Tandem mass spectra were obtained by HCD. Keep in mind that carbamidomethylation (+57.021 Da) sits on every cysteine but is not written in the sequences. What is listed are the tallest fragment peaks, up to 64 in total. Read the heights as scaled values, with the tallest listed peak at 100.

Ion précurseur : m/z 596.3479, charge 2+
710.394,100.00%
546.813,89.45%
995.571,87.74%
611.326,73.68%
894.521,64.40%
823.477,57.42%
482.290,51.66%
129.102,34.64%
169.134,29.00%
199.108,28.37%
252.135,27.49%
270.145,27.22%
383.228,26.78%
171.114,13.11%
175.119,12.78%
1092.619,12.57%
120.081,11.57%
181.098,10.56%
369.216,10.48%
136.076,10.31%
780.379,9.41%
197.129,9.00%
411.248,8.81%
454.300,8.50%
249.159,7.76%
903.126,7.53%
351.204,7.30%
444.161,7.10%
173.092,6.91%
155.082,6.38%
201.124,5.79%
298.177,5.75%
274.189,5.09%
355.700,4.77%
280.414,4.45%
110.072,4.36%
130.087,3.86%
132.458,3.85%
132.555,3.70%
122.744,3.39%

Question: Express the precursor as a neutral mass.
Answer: Computed: 1190.681 Da. Method: (m/z − 1.00728) × 2.

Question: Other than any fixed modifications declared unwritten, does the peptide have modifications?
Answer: No modification to report.

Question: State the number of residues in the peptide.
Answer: 11 residues long.

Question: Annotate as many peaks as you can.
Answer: y1 +R 175.12 | y2 +V 274.19 | y3 +H 411.25 | y5 +EA 611.33 | y6 +V 710.39 | y6²⁺ 355.70 | y7 +L 823.48 | y8 +A 894.52 | y9 +T 995.57 | y10 +P 1092.62 | y10²⁺ 546.81 | b2 +VP 197.13 | b3 +T 298.18 | b4 +A 369.22 | b5 +L 482.29 | b4-H2O 351.20 | a2 169.13 | a5 454.30 | internal TA-H2O 155.08 | internal PT-CO 171.11 | internal TA 173.09 | internal PT-H2O 181.10 | internal PT 199.11 | internal PTA-H2O 252.14 | internal PTA 270.15 | internal PTAL 383.23 | Imm-H 110.07

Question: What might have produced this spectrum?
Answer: {"VPTALVEAHVR": 0.99}